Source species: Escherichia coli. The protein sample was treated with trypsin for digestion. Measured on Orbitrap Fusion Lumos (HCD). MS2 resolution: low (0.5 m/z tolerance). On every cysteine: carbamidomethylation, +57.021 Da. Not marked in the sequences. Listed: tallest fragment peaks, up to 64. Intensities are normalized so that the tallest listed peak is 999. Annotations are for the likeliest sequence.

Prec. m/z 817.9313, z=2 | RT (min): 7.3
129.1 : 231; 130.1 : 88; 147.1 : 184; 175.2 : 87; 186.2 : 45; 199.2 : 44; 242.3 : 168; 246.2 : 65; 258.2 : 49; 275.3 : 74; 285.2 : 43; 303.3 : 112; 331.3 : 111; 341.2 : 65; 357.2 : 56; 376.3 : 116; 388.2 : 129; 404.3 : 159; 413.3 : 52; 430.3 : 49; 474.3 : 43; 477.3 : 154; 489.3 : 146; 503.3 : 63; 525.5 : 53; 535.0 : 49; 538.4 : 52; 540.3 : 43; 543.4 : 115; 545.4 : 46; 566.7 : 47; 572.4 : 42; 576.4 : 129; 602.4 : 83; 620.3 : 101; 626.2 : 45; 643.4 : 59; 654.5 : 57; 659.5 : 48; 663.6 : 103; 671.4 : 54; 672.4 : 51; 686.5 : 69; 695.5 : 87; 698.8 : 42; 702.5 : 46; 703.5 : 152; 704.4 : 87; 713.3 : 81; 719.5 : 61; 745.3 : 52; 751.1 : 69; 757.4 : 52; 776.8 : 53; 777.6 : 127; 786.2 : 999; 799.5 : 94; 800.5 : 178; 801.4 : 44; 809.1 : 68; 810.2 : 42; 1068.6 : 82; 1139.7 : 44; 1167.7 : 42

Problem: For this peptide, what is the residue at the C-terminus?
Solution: Lysine (K).

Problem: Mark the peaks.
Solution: 129.1 a(1) or y(1)-H2O, 147.1 y(1), 186.2 a(2), 246.2 y(2), 285.2 y(3)-H2O, 303.3 y(3), 404.3 y(4), 474.3 b(4), 503.3 y(5), 602.4 b(5), 659.5 b(6), 695.5 b(13)++, 719.5 y(7), 809.1 precursor-H2O++

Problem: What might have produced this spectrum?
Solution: RGM(ox)LKGQESEVTGVK, probability 99%